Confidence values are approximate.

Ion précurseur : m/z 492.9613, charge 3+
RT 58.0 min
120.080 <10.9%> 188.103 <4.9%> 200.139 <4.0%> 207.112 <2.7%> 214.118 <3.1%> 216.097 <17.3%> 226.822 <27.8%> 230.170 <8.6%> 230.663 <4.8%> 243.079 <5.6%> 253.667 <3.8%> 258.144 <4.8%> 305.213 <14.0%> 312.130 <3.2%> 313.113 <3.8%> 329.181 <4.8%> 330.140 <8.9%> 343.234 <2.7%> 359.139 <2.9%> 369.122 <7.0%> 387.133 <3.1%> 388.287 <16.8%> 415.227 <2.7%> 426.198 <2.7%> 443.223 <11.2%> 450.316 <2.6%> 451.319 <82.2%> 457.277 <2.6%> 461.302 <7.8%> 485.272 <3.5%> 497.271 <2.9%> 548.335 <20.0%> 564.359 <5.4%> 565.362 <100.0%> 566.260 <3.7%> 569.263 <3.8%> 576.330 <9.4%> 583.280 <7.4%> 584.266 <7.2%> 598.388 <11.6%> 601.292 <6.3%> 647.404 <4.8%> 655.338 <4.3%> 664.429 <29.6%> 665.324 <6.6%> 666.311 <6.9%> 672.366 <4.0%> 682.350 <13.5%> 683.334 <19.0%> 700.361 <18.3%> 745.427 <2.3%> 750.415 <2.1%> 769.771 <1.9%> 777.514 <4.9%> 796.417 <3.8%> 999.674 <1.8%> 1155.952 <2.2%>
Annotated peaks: 451.32 y1 | 565.36 y2 | 664.43 y3 | 777.51 y4 | 216.10 b2 | 330.14 b3 | 443.22 b4 | 601.29 b6 | 700.36 b7 | 548.34 y2-NH3 | 647.40 y3-NH3 | 312.13 b3-H2O | 313.11 b3-NH3 | 426.20 b4-NH3 | 583.28 b6-H2O | 584.27 b6-NH3 | 682.35 b7-H2O | 683.33 b7-NH3 | 796.42 b8-NH3 | 188.10 a2 | 415.23 a4 | 672.37 a7 | 214.12 int. VN | 258.14 int. TGV | 329.18 int. TNI | 305.21 whole tag
Putative peptide: NTNITGVIVNK[TMTpro] 0.99
Matched intensity: 69%; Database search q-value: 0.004; Neutral mass: 1475.862 Da; Order not fixed by the main ion series: N1-T2, T5-G6

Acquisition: Cleavage enzyme: trypsin. Acquired on Orbitrap Fusion Lumos.